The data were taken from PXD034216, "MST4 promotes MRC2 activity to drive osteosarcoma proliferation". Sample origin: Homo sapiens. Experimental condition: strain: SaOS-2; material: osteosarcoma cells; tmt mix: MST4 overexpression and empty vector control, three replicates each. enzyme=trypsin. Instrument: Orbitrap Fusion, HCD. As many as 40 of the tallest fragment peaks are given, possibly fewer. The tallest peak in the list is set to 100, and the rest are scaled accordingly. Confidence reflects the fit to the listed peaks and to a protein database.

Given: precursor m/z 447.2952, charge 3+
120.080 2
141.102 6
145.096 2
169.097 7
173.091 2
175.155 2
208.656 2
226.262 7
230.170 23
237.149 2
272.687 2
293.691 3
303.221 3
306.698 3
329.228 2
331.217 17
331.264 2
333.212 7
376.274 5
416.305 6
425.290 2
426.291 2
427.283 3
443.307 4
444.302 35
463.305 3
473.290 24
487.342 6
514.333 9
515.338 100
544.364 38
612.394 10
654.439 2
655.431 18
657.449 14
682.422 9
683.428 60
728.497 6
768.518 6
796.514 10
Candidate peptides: {"(tmt)-TIAPALVS(-h2o)K(tmt)": "highly likely"}
Modified residues: a TMT 6/10/11-plex tag on the N-terminus, dehydration on S8 and a TMT 6/10/11-plex tag on K9; Chemical formula: C57[13C]8H112N12[15N]2O15; Calculated monoisotopic mass: 1338.8641 Da; Matched intensity: 80%; Neutral mass: 1338.864 Da; Order not fixed by the main ion series: V7-S8
Interpreted peaks:
120.080 2 ?
141.102 6 internal AP-CO
145.096 2 ?
169.097 7 internal AP
173.091 2 ?
175.155 2 ?
208.656 2 ?
226.262 7 ?
230.170 23 intact tag
237.149 2 ?
272.687 2 y3^2
293.691 3 ?
303.221 3 a1
306.698 3 ?
329.228 2 y4^2
331.217 17 b1
331.264 2 ?
333.212 7 ?
376.274 5 y1
416.305 6 a2
425.290 2 ?
426.291 2 b2-H2O
427.283 3 y2-H2O
443.307 4 ?
444.302 35 b2
463.305 3 ?
473.290 24 ?
487.342 6 a3
514.333 9 ?
515.338 100 b3
544.364 38 y3
612.394 10 b4
654.439 2 ?
655.431 18 a5
657.449 14 y4
682.422 9 ?
683.428 60 b5
728.497 6 ?
768.518 6 a6
796.514 10 b6